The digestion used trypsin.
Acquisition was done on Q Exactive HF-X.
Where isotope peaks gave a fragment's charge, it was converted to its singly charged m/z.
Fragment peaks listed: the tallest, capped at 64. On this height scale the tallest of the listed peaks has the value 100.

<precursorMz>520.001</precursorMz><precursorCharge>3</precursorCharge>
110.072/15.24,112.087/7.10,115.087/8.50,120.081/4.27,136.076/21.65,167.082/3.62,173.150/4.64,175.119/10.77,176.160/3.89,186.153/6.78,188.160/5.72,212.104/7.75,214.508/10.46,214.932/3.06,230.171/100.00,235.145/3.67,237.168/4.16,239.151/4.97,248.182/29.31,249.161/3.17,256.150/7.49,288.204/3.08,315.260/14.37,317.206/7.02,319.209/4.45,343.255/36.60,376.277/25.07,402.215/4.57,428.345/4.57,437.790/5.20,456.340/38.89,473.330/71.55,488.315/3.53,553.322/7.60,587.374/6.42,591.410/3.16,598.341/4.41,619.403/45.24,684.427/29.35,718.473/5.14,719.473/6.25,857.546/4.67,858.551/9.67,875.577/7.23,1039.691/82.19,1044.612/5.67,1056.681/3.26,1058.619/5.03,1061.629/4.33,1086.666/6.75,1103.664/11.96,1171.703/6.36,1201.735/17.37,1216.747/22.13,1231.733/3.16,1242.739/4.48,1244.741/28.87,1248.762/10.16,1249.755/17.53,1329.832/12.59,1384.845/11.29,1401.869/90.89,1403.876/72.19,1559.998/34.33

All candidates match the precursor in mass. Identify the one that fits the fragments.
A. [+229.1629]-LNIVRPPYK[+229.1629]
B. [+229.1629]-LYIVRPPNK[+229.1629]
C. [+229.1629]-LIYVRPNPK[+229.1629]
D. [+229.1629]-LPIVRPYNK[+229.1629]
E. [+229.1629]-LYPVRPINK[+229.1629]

C fits best.

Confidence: 99%
Ions assigned: 376.277 is y1, 473.330 is y2, 237.168 is y2++, 587.374 is y3, 684.427 is y4, 343.255 is b1, 456.340 is b2, 619.403 is b3, 718.473 is b4, 437.790 is b5++, 857.546 is b5-NH3, 315.260 is a1, 428.345 is a2, 591.410 is a3, 112.087 is Imm-R-NH3, 136.076 is Imm-Y, 230.171 is whole tag